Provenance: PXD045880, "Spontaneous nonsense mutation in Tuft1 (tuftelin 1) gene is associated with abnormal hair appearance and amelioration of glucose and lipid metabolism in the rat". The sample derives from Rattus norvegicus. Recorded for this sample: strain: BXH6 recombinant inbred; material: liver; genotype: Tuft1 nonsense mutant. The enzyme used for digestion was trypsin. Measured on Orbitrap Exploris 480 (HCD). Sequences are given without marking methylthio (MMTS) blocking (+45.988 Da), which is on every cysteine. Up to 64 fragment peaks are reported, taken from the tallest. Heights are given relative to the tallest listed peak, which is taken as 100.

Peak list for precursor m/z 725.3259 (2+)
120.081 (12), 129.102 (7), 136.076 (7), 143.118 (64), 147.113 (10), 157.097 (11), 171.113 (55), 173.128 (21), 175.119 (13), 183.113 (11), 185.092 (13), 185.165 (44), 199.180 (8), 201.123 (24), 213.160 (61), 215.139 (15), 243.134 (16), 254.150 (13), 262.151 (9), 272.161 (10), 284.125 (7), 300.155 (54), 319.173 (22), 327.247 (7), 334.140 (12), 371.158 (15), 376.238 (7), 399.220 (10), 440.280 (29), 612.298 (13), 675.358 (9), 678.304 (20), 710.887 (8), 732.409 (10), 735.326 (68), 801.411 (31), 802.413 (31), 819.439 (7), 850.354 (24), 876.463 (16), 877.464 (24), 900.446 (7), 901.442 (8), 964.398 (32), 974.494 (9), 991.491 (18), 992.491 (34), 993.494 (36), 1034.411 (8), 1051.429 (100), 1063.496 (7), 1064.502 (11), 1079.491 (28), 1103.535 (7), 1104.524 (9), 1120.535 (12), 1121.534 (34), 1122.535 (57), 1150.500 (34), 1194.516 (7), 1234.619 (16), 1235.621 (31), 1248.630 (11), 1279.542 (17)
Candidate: SPADPLDDEDTFK
Posterior probability: 0.90
Alternative assignments: n/a
Calculated mass: 1448.6307 Da | Precursor mass error: +4.5 ppm | Cleavages seen: 4 of 12 | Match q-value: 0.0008
Fragment assignments:
120.081 12 immonium F
129.102 7 y1-H2O
136.076 7 ?
143.118 64 ?
147.113 10 y1
157.097 11 a2
171.113 55 ?
173.128 21 ?
175.119 13 ?
183.113 11 ?
185.092 13 b2
185.165 44 ?
199.180 8 ?
201.123 24 ?
213.160 61 ?
215.139 15 ?
243.134 16 ?
254.150 13 ?
262.151 9 ?
272.161 10 ?
284.125 7 ?
300.155 54 ?
319.173 22 ?
327.247 7 ?
334.140 12 ?
371.158 15 b4
376.238 7 ?
399.220 10 ?
440.280 29 ?
612.298 13 ?
675.358 9 ?
678.304 20 b7-H2O
710.887 8 ?
732.409 10 ?
735.326 68 ?
801.411 31 ?
802.413 31 ?
819.439 7 ?
850.354 24 ?
876.463 16 ?
877.464 24 ?
900.446 7 ?
901.442 8 ?
964.398 32 ?
974.494 9 ?
991.491 18 ?
992.491 34 ?
993.494 36 ?
1034.411 8 ?
1051.429 100 ?
1063.496 7 ?
1064.502 11 ?
1079.491 28 y9
1103.535 7 ?
1104.524 9 ?
1120.535 12 ?
1121.534 34 ?
1122.535 57 ?
1150.500 34 ?
1194.516 7 y10
1234.619 16 ?
1235.621 31 ?
1248.630 11 ?
1279.542 17 ?